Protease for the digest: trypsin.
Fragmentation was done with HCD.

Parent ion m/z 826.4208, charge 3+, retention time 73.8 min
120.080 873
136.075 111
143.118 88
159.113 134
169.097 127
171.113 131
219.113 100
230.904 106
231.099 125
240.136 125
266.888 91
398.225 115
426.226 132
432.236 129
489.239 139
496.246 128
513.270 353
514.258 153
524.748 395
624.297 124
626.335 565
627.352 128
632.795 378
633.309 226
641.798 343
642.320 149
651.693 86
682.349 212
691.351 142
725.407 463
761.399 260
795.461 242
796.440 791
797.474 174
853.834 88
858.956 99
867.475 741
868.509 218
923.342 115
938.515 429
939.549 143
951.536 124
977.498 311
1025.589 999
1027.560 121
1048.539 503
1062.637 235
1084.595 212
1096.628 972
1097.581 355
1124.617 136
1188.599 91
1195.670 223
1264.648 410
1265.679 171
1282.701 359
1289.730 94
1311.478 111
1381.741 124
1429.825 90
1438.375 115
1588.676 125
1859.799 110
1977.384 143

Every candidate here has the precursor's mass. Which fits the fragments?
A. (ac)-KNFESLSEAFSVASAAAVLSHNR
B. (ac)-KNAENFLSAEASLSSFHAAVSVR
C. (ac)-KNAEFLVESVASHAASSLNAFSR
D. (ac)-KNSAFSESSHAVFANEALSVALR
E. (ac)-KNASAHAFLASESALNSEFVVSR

A, i.e. (ac)-KNFESLSEAFSVASAAAVLSHNR. How many b and y ions does each candidate match? 13 for A, 1 for B, 1 for C, 2 for D and 2 for E.

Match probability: 95%
Ions assigned:
426.226,y3+
626.335,y5+
725.407,y6+
796.440,y7+
867.475,y8+
938.515,y9+
513.270,y10++
1195.670,y12+
1282.701,y13+
171.113,b1+
489.239,b8++
524.748,b9++
641.798,b11++
1265.679,y13-NH3+
632.795,b11-H2O++
143.118,a1+
219.113,AF internal
120.080,F immonium